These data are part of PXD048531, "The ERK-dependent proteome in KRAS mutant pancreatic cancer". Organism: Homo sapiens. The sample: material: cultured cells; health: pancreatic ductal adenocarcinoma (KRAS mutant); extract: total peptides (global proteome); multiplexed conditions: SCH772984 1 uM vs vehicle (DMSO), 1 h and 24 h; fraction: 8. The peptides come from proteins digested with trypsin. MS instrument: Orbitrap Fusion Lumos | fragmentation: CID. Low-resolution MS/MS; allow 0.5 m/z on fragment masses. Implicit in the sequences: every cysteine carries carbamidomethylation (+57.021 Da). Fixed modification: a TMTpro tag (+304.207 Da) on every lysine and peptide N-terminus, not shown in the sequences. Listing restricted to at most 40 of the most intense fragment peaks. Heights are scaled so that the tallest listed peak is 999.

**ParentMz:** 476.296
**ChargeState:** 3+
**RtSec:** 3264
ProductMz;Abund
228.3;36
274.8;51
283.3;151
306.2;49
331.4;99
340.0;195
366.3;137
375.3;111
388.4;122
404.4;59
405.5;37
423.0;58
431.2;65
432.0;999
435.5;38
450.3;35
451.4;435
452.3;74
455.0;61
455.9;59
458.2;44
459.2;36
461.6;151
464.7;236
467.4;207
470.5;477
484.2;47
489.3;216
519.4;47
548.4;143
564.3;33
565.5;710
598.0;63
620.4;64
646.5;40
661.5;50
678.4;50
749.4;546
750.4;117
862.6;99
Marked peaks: 283.3 = y2++, 340.0 = y3++, 366.3 = b4-H2O++, 375.3 = b4++, 404.4 = y4++, 423.0 = b5-H2O++, 432.0 = b5++, 451.4 = y1, 452.3 = y1 iso1, 455.0 = y5++, 470.5 = parent-H2O+++, 519.4 = b2, 548.4 = y2-NH3, 565.5 = y2, 620.4 = b3, 661.5 = y3-NH3, 678.4 = y3, 749.4 = b4, 750.4 = b4 iso1, 862.6 = b5
Potential peptides:
* TLTELNK	confident
Calculated mass: 1425.8688 Da
Intensity explained: 73%
Cleavages seen: 5 of 6
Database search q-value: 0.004
Taxon: Homo sapiens
Neutral mass: 1425.866 Da